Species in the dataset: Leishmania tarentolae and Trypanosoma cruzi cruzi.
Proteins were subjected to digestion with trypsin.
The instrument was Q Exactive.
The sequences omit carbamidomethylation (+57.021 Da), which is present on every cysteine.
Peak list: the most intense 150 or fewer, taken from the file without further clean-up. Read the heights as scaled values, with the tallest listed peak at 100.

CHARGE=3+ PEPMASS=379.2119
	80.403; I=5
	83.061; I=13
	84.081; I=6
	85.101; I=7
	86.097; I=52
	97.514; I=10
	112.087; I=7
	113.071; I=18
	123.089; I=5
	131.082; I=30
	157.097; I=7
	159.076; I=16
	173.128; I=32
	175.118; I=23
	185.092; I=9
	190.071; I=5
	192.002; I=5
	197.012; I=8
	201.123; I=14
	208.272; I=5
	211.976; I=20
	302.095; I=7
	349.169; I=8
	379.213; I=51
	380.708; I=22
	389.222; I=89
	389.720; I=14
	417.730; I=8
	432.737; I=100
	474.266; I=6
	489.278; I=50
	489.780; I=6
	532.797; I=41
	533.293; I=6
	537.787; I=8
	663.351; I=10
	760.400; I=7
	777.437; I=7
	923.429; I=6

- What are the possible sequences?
  1) ASLSPSVYRR | 99%

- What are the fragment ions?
  86.097 = immonium L/I | 112.087 = immonium R-NH3 | 131.082 = a2 | 157.097 = internal SP-CO | 159.076 = b2 | 173.128 = internal SL-CO | 175.118 = y1 | 185.092 = internal SP | 201.123 = internal SL | 379.213 = p^3 | 389.222 = y6^2 | 389.720 = y6^2 13C | 432.737 = y7^2 | 489.278 = y8^2 | 489.780 = y8^2 13C | 532.797 = y9^2 | 663.351 = y5-NH3 | 777.437 = y6

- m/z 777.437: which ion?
  Identity of m/z 777.437: y6 - the last 6 residues (PSVYRR), charge 1+.

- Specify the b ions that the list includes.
  b2.

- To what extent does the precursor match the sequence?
  Calculated m/z: 379.2121; error: -0.6 ppm.

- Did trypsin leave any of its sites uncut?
  Yes: after R9 (1 in all).